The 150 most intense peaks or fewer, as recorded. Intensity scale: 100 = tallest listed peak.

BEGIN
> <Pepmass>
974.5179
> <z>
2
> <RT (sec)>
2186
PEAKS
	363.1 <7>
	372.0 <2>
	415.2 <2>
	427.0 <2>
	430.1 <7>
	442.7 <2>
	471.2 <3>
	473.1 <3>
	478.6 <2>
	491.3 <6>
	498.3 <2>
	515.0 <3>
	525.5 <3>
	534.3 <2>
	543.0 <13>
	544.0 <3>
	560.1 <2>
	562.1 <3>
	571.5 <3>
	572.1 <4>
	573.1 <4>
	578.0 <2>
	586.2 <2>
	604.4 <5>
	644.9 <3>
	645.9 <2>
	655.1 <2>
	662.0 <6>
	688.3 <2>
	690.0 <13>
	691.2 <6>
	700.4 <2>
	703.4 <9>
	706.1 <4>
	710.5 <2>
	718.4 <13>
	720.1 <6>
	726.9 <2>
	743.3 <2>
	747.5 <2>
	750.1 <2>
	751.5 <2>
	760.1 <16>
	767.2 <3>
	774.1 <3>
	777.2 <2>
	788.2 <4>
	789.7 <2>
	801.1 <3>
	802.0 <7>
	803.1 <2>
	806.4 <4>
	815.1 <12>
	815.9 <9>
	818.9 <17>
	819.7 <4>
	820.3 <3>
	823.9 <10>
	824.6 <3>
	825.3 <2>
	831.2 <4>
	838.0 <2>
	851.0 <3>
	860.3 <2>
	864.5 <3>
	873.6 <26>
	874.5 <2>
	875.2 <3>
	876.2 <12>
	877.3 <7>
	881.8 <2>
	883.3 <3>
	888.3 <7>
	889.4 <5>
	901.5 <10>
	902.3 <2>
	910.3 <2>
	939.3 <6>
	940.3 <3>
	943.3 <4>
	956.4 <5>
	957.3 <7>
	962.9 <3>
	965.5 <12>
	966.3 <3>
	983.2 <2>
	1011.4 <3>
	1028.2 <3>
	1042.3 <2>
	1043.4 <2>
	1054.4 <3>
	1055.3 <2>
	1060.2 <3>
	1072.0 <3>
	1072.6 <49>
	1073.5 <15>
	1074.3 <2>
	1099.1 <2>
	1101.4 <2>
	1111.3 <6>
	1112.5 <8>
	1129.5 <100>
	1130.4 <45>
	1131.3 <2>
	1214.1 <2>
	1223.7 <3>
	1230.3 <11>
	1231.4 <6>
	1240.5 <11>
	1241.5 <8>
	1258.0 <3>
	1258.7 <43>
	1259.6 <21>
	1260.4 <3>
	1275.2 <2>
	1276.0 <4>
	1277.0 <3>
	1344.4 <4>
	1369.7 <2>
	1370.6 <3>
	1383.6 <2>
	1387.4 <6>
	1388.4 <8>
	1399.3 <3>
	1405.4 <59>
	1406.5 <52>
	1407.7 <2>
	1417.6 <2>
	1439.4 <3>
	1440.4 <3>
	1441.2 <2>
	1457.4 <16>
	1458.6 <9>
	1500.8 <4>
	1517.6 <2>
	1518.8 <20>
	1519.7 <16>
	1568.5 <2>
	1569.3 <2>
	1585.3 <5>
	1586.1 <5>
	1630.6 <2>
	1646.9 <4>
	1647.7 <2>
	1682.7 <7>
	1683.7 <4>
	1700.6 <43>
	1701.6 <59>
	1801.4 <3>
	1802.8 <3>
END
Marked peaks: 363.1 y3+, 430.1 b4+, 473.1 y4-H2O+, 515.0 a5+, 543.0 b5+, 544.0 b5+ isotope, 690.0 b6+, 691.2 b6+ isotope, 703.4 y13++, 718.4 y6+, 760.1 y14++, 801.1 b7-H2O+, 818.9 b7+, 823.9 y15++, 831.2 y7+, 873.6 y16++, 876.2 b8+, 877.3 b8+ isotope, 888.3 y8+, 901.5 b17++, 957.3 y9-H2O+, 965.5 parent-H2O++, 1042.3 b10-H2O+, 1054.4 y10-H2O+, 1060.2 b10+, 1072.6 y10+, 1073.5 y10+ isotope, 1111.3 y11-H2O+, 1129.5 y11+, 1130.4 y11+ isotope, 1230.3 b12+, 1231.4 b12+ isotope, 1240.5 y12-H2O+, 1258.7 y12+, 1259.6 y12+ isotope, 1344.4 b13+, 1387.4 y13-H2O+, 1388.4 y13-NH3+, 1405.4 y13+, 1406.5 y13+ isotope, 1439.4 b14-H2O+, 1457.4 b14+, 1458.6 b14+ isotope, 1518.8 y14+, 1519.7 y14+ isotope, 1682.7 b16-H2O+, 1700.6 b16+
What it could be:
- AMVQIFEGPSGINIKDTK (99%)
Elemental formula: C86H142N22O27S; Error: +3.9 ppm; Bond coverage: 15 of 17; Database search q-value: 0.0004; Taxon: Trichococcus patagoniensis; Neutral mass: 1947.021 Da

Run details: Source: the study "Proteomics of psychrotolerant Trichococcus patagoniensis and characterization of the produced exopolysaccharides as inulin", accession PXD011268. Taxonomy: Trichococcus patagoniensis. The proteins underwent trypsin digestion. Mass spectrometer: LTQ Orbitrap. Fragmentation method: CID. Fragments were measured at unit resolution, so match them within 0.5 m/z.